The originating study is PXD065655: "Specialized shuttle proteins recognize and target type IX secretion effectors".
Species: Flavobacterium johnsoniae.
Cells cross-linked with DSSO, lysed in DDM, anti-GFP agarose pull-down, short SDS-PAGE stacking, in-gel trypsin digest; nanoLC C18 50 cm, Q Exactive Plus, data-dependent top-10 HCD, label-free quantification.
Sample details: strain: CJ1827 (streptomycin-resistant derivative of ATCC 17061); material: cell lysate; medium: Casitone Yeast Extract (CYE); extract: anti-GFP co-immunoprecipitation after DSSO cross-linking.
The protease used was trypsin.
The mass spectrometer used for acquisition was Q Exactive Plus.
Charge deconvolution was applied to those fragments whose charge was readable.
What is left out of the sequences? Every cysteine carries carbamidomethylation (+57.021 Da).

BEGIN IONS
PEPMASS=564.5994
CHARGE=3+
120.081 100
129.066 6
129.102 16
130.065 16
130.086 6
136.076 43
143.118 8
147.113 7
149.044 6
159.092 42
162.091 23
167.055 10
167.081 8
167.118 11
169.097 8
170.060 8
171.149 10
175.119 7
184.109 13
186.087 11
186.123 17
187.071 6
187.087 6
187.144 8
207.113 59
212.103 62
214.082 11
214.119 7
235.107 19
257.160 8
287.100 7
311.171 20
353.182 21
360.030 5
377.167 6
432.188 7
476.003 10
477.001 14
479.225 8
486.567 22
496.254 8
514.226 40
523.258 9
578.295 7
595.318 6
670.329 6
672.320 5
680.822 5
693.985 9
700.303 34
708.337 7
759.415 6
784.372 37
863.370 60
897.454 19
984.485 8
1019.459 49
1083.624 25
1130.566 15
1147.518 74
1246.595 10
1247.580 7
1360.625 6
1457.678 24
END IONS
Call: FSPNVGAGVYWHS[+27.9949]DK
Confidence: probable
Modified residues: formylation on S13
Theoretical neutral mass: 1690.7740 Da
Precursor error: +1.4 ppm
Measured neutral mass: 1690.776 Da
Residues the ladder does not order: F1-S2, G6-A7, G8-V9, S13-D14
Ions assigned: 120.081 is imm(F) | 129.066 is internal-GA | 129.102 is y1-H2O+ | 130.086 is y1-NH3+ | 136.076 is imm(Y) | 147.113 is y1+ | 159.092 is imm(W) | 184.109 is internal-PN-CO | 186.087 is internal-GAG | 186.123 is internal-NV-CO | 207.113 is a2+ | 212.103 is internal-PN | 214.119 is internal-NV | 235.107 is b2+ | 311.171 is internal-PNV | 377.167 is y3+ | 432.188 is y6++ | 486.567 is y13+++ | 496.254 is internal-PNVGAG | 514.226 is y4+ | 680.822 is y12++ | 700.303 is y5+ | 863.370 is y6+ | 1019.459 is y8+ | 1147.518 is y10+ | 1246.595 is y11+ | 1360.625 is y12+ | 1457.678 is y13+